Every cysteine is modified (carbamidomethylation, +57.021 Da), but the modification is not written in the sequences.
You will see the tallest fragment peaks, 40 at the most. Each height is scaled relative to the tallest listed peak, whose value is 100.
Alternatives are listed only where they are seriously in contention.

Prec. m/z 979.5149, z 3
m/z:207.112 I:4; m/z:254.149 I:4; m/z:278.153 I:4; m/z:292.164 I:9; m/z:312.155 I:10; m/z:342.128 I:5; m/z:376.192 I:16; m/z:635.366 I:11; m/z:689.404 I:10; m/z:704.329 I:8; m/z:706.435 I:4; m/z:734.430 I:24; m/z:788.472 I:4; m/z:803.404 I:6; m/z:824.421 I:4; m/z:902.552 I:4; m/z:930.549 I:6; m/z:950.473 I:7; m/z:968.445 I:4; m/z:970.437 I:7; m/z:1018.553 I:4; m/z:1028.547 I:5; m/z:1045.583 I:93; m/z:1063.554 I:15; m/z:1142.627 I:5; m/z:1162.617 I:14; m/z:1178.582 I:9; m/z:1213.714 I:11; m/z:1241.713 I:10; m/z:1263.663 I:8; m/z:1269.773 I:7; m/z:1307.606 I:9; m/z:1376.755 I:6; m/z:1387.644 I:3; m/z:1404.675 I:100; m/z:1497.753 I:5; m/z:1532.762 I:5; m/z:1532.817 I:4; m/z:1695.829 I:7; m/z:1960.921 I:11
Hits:
1. RLHVEVPVDPVYKPEDLFVNVDSNR (high)
Modifications: none
Formula: C132H206N36O40
Theoretical neutral mass: 2935.5192 Da
Error: +1.2 ppm
Matched intensity: 77%
Cleavages seen: 15 of 24
From protein: Major egg antigen (A0A5K4F387)
Protein's organism: Schistosoma mansoni
Observed mass: 2935.523 Da
Identified fragments:
- y3, 376.192
- y6, 704.329
- y7, 803.404
- y8, 950.473
- y9, 1063.554
- y10, 1178.582
- y11, 1307.606
- y12, 1404.675
- y13, 1532.762
- y14, 1695.829
- b5, 635.366
- b6, 734.430
- b8, 930.549
- b9, 1045.583
- b10, 1142.627
- b11, 1241.713
- y12-NH3, 1387.644
- b9-NH3, 1028.547
- a6, 706.435
- a8, 902.552
- int(YK), 292.164
- int(PVD), 312.155
- int(PED), 342.128

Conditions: In terms of species, the sample is from Schistosoma mansoni. The sample: material: male head; time: adult, 45 days after mouse infection; sex: male. enzyme=trypsin.